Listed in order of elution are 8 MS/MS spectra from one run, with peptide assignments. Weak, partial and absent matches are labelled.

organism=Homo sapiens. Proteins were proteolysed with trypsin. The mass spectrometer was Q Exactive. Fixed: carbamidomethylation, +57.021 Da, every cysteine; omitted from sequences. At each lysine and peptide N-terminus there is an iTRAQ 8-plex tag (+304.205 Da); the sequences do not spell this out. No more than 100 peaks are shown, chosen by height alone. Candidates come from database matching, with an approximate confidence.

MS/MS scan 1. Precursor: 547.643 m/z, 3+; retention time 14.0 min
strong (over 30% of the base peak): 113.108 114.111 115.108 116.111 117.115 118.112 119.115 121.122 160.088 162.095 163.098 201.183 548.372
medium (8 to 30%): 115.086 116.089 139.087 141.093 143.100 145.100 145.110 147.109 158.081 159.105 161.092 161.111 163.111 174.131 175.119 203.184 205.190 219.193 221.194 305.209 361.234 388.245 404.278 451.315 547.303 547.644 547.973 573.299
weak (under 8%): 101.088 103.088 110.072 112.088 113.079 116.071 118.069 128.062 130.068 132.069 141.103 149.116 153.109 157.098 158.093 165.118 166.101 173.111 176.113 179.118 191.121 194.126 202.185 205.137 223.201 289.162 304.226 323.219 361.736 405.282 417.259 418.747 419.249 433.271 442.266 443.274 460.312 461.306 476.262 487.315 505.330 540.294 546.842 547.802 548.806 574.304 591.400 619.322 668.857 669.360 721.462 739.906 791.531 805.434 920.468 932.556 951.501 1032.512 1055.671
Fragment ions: y1 = 175.119; y2 = 289.162; y3 = 721.462; y3++ = 361.234; y4++ = 418.747; y5++ = 476.262; y8++ = 619.322; b1 = 404.278; b2 = 505.330; b5 = 805.434; b6 = 920.468; y1-NH3 = 158.093; b2-H2O = 487.315; precursor+++ = 547.644; R-NH3 immonium = 112.088; reporter ion = 113.108; reporter ion = 114.111; reporter ion = 115.108; reporter ion = 116.111; reporter ion = 117.115; reporter ion = 118.112; reporter ion = 119.115; reporter ion = 121.122; y3++ 13C = 361.736; b1 13C = 405.282; y4++ 13C = 419.249
Rank 1: VTANN(+0.98)DKNR
Match confidence: moderate
Alternative assignments: VTAN(+0.98)NDKNR (very weak)
The doubt is over which residue is modified.
Protein match: Filamin-A (FLNA, P21333)

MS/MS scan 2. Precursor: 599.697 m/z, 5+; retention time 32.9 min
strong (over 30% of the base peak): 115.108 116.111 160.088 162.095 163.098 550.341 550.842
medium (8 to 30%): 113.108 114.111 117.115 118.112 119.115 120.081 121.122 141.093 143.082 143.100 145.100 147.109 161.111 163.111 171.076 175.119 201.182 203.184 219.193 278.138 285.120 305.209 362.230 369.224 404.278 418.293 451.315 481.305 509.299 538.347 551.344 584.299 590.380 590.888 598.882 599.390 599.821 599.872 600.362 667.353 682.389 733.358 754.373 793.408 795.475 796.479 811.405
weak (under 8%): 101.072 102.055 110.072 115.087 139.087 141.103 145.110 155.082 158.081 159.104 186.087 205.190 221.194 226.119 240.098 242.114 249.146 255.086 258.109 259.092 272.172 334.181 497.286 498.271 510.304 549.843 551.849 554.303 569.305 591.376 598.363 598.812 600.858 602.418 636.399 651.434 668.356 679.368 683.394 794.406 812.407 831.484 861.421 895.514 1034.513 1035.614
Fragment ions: y1 = 175.119; y2 = 272.172; y5 = 497.286; y5++ = 249.146; y6 = 554.303; y7 = 667.353; y7++ = 334.181; y8 = 754.373; y9 = 811.405; y11++ = 498.271; b1 = 362.230; b2 = 509.299; b4 = 679.368; b5 = 793.408; b8 = 1034.513; a2 = 481.305; Q immonium = 101.072; reporter ion = 113.108; reporter ion = 114.111; reporter ion = 115.108; reporter ion = 116.111; reporter ion = 117.115; reporter ion = 118.112; reporter ion = 119.115; reporter ion = 121.122; b2 13C = 510.304; y7 13C = 668.356; b5 13C = 794.406; y9 13C = 812.407
Rank 1: GFP(+15.99)GNP(+15.99)GAP(+15.99)GSP(+15.99)GPAGQQGAIGSP(+15.99)GPAGPR
Match confidence: very weak

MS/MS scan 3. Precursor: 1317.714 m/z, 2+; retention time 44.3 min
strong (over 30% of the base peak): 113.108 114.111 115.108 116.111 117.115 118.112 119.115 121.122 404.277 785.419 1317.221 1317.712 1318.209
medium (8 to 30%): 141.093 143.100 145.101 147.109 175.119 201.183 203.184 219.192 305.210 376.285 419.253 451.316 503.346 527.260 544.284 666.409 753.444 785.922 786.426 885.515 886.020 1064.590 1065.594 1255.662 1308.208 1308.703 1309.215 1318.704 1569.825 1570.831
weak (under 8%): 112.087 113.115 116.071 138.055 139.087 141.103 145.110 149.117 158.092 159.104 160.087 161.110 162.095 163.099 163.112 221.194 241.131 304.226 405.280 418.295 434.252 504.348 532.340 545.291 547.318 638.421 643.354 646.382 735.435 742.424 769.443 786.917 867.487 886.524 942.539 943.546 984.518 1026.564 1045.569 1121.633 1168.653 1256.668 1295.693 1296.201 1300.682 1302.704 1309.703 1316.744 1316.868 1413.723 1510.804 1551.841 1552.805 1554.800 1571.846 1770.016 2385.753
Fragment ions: y1 = 175.119; y5 = 544.284; y6 = 643.354; y7 = 742.424; y9 = 942.539; y12 = 1255.662; y15 = 1569.825; y15++ = 785.419; y19++ = 984.518; b1 = 404.277; b2 = 503.346; b3 = 666.409; b4 = 753.444; b7 = 1064.590; b8 = 1121.633; b17++ = 1045.569; y1-NH3 = 158.092; y5-NH3 = 527.260; y15-H2O = 1551.841; y15-NH3 = 1552.805; b4-H2O = 735.435; a1 = 376.285; a3 = 638.421; precursor-H2O++ = 1308.208; precursor-NH3++ = 1308.703; precursor++ = 1317.221; R-NH3 immonium = 112.087; whole tag = 305.210; reporter ion = 113.108; reporter ion = 113.115; reporter ion = 114.111; reporter ion = 115.108; reporter ion = 116.111; reporter ion = 117.115; reporter ion = 118.112; reporter ion = 119.115; reporter ion = 121.122; b1 13C = 405.280; b2 13C = 504.348; y5 13C = 545.291; y15++ 13C = 785.922; y15++ 13C2 = 786.426; y9 13C = 943.546; b7 13C = 1065.594; y12 13C = 1256.668; precursor-NH3++ 13C = 1309.215; precursor++ 13C = 1317.712; precursor++ 13C2 = 1318.209; precursor++ 13C3 = 1318.704; y15 13C = 1570.831; y15 13C2 = 1571.846
Rank 1: VVYSPVDGTRPSESIVVPGNTR selected as M+1
Match confidence: very strong
Protein match: Collagen alpha-1(XII) chain (COL12A1, Q99715)

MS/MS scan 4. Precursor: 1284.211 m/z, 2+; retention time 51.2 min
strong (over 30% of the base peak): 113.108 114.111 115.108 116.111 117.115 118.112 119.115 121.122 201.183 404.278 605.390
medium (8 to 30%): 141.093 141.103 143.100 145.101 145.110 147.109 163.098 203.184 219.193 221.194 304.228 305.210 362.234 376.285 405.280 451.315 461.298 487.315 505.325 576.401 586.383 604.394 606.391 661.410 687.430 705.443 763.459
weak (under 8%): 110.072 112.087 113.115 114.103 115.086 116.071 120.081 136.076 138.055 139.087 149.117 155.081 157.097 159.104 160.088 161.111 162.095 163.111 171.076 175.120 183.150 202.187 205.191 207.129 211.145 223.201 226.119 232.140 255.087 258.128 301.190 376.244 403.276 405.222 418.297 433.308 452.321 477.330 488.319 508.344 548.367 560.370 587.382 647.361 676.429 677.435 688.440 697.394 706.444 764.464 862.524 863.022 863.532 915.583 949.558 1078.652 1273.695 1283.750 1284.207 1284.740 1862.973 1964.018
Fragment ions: y1 = 451.315; y2 = 508.344; y3 = 605.390; y4 = 676.429; y5 = 763.459; y6 = 862.524; y7 = 949.558; y11 = 1273.695; y16 = 1862.973; y17 = 1964.018; b1 = 404.278; b2 = 505.325; b3 = 604.394; b4 = 705.443; b6 = 915.583; b7 = 1078.652; y1-H2O = 433.308; y3-H2O = 587.382; b2-H2O = 487.315; b3-H2O = 586.383; b4-H2O = 687.430; a1 = 376.285; a2 = 477.330; a3 = 576.401; precursor++ = 1284.207; int(PG) = 155.081; int(GV) = 157.097; int(PI-CO) = 183.150; int(PI) = 211.145; int(APG) = 226.119; Y immonium = 136.076; whole tag = 305.210; reporter ion = 113.108; reporter ion = 113.115; reporter ion = 114.103; reporter ion = 114.111; reporter ion = 115.108; reporter ion = 116.111; reporter ion = 117.115; reporter ion = 118.112; reporter ion = 119.115; reporter ion = 121.122; b1 13C = 405.280; y1 13C = 452.321; b2-H2O 13C = 488.319; y3 13C = 606.391; y4 13C = 677.435; b4-H2O 13C = 688.440; b4 13C = 706.444; y5 13C = 764.464; y6 13C = 863.532
Rank 1: VTVTPIYTDGE(-18.01)GVSVSAPGK
Match confidence: weak
Alternative assignments: VTVTPIYTD(-18.01)GEGVSVSAPGK (very weak); VTVTPIYT(-18.01)DGEGVSVSAPGK (very weak)
The doubt is over which residue is modified.
Protein match: Collagen alpha-1(XIV) chain (COL14A1, Q05707)

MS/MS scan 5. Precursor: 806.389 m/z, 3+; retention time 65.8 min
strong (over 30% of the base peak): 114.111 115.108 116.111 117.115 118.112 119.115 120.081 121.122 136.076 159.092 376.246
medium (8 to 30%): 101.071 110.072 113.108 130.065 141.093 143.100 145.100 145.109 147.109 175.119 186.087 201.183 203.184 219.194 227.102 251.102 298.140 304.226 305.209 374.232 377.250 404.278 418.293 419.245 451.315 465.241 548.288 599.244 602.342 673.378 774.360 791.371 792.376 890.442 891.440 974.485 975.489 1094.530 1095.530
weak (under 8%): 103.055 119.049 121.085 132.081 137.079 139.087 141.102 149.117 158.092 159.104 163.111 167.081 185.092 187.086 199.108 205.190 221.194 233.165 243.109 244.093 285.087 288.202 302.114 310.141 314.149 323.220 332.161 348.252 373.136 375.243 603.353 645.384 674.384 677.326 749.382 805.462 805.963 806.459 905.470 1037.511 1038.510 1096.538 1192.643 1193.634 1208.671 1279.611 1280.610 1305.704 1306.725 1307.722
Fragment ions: y1 = 175.119; y2 = 288.202; y3 = 419.245; y4 = 548.288; y5 = 677.326; y6 = 791.371; y7 = 890.442; y8 = 1037.511; y9 = 1094.530; y11 = 1279.611; b1 = 376.246; b3 = 602.342; b4 = 673.378; b6 = 974.485; y1-NH3 = 158.092; y6-NH3 = 774.360; a1 = 348.252; a4 = 645.384; int(GQ) = 186.087; int(PE-CO) = 199.108; int(PE) = 227.102; int(GQG) = 243.109; int(NE) = 244.093; int(PEA) = 298.140; int(WD) = 302.114; int(NEE) = 373.136; int(PEAWD) = 599.244; Q immonium = 101.071; Y immonium = 136.076; W immonium = 159.092; reporter ion = 113.108; reporter ion = 114.111; reporter ion = 115.108; reporter ion = 116.111; reporter ion = 117.115; reporter ion = 118.112; reporter ion = 119.115; reporter ion = 121.122; Y immonium 13C = 137.079; b1 13C = 377.250; b4 13C = 674.384; y6 13C = 792.376; y7 13C = 891.440; b6 13C = 975.489; y8 13C = 1038.510; y9 13C = 1095.530; y9 13C2 = 1096.538; y11 13C = 1280.610
Rank 1: APEAWDYGQGFVNEEMIR selected as M+1
Match confidence: very strong
Protein match: NADH-cytochrome b5 reductase 3 (CYB5R3, P00387)

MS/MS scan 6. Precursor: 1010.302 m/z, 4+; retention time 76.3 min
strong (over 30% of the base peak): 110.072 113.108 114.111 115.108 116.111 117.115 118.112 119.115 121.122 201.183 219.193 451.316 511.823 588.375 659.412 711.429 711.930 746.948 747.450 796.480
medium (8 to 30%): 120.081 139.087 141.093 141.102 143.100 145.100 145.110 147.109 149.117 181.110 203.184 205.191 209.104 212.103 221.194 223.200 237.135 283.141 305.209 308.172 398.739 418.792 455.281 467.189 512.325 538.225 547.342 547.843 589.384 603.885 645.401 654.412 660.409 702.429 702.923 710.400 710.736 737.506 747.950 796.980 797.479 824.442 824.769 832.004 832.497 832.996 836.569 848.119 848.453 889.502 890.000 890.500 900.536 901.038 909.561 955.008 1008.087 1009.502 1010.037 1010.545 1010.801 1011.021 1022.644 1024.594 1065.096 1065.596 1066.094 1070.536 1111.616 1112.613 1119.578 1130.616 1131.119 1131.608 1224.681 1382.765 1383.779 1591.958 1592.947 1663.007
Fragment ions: y1 = 451.316; y2 = 588.375; y3 = 659.412; y4 = 796.480; y4++ = 398.739; y5 = 909.561; y5++ = 455.281; y6 = 1024.594; y7 = 1111.616; y8 = 1224.681; y10 = 1382.765; y14++ = 889.502; y15++ = 955.008; y18++ = 1119.578; b1 = 737.506; b2 = 836.569; b2++ = 418.792; b4 = 1022.644; b4++ = 511.823; b5++ = 547.342; b6++ = 603.885; b7++ = 654.412; b8++ = 711.429; b9++ = 746.948; b10 = 1591.958; b11 = 1663.007; b11++ = 832.004; b12++ = 900.536; b15++ = 1065.096; b15+++ = 710.400; b16++ = 1130.616; b18+++ = 824.442; b19+++ = 848.119; b7-H2O++ = 645.401; b8-H2O++ = 702.429; int(AH-CO) = 181.110; int(AH) = 209.104; int(PN) = 212.103; int(HV) = 237.135; int(PNA) = 283.141; int(VAH) = 308.172; int(HVDD) = 467.189; H immonium = 110.072; whole tag = 305.209; reporter ion = 113.108; reporter ion = 114.111; reporter ion = 115.108; reporter ion = 116.111; reporter ion = 117.115; reporter ion = 118.112; reporter ion = 119.115; reporter ion = 121.122; b4++ 13C = 512.325; b5++ 13C = 547.843; y2 13C = 589.384; b15+++ 13C = 710.736; b8++ 13C = 711.930; b9++ 13C = 747.450; b9++ 13C2 = 747.950; y4 13C = 797.479; b19+++ 13C = 848.453; y14++ 13C = 890.000; y14++ 13C2 = 890.500; b12++ 13C = 901.038; b15++ 13C = 1065.596; b15++ 13C2 = 1066.094; y7 13C = 1112.613; b16++ 13C = 1131.119; y10 13C = 1383.779
Rank 1: KVADALTNAVAHVDDMPNALSALSDLHAHK selected as M+1
Match confidence: strong
Alternative assignments: KVADALTNAVAHVDDMPN(+0.98)ALSALSDLHAHK (very weak)
The 1 Da shift has two readings: isotope or deamidation.
Protein match: Hemoglobin subunit alpha (HBA1, P69905)

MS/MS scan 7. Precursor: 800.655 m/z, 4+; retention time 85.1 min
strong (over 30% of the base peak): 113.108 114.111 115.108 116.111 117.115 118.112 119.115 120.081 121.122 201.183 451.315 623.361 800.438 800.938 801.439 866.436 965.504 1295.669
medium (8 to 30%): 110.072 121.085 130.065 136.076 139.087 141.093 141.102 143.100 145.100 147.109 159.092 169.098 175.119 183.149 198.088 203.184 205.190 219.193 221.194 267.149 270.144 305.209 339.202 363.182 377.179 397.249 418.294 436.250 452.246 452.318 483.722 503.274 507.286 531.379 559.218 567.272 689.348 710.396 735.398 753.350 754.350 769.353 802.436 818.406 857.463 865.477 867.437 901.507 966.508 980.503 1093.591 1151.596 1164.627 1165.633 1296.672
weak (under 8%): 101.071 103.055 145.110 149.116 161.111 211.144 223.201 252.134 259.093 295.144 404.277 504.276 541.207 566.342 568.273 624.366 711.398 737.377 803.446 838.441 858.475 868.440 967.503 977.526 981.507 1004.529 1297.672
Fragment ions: y1 = 451.315; y2 = 566.342; y3 = 623.361; y4 = 710.396; y5 = 857.463; y6 = 1004.529; y7 = 1151.596; y12++ = 838.441; b1 = 452.246; b2 = 567.272; b3 = 753.350; b4 = 866.436; b5 = 965.504; b2-CH4SO = 503.274; b3-CH4SO = 689.348; b4-CH4SO = 802.436; b5-CH4SO = 901.507; int(PAT-H2O) = 252.134; int(PAT) = 270.144; int(PIQ) = 339.202; int(PATCE) = 559.218; Q immonium = 101.071; W immonium = 159.092; whole tag = 305.209; reporter ion = 113.108; reporter ion = 114.111; reporter ion = 115.108; reporter ion = 116.111; reporter ion = 117.115; reporter ion = 118.112; reporter ion = 119.115; reporter ion = 121.122; y1 13C = 452.318; b2-CH4SO 13C = 504.276; b2 13C = 568.273; y3 13C = 624.366; y4 13C = 711.398; b3 13C = 754.350; b4-CH4SO 13C = 803.446; b4 13C = 867.437; b4 13C2 = 868.440; b5 13C = 966.508; b5 13C2 = 967.503
Rank 1: M(+15.99)DWLVPATCEPIQSVFFFSGDK selected as M+1
Match confidence: very strong
Protein match: Vitronectin (VTN, P04004)

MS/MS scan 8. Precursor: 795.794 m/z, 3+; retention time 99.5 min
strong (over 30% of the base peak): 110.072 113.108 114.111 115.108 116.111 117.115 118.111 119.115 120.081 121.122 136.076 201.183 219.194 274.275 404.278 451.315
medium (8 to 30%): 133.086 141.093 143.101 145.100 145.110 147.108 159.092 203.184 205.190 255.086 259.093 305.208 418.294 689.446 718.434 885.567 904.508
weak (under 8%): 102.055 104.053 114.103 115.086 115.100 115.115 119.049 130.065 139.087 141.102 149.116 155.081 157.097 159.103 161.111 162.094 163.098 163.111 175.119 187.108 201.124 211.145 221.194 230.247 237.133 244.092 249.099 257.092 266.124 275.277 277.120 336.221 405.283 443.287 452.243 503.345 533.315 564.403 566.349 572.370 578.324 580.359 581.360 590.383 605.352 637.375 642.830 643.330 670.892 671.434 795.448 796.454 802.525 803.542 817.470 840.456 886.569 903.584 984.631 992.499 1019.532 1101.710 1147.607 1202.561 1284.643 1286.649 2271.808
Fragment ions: y1 = 451.315; y3 = 605.352; y4 = 718.434; y5 = 904.508; y6 = 1019.532; y7 = 1147.607; y8 = 1284.643; y8++ = 642.830; b1 = 404.278; b2 = 503.345; b3 = 590.383; b4 = 689.446; b5 = 802.525; b6 = 903.584; b8 = 1101.710; y12-NH3++ = 840.456; b3-H2O = 572.370; b4-H2O = 671.434; b6-H2O = 885.567; b7-H2O = 984.631; H immonium = 110.072; W immonium = 159.092; whole tag = 305.208; reporter ion = 113.108; reporter ion = 114.103; reporter ion = 114.111; reporter ion = 115.108; reporter ion = 115.115; reporter ion = 116.111; reporter ion = 117.115; reporter ion = 118.111; reporter ion = 119.115; reporter ion = 121.122; b1 13C = 405.283; y8++ 13C = 643.330; b6-H2O 13C = 886.569
Rank 1: VVSVLTVVHQDWLN(-17.03)GK
Match confidence: moderate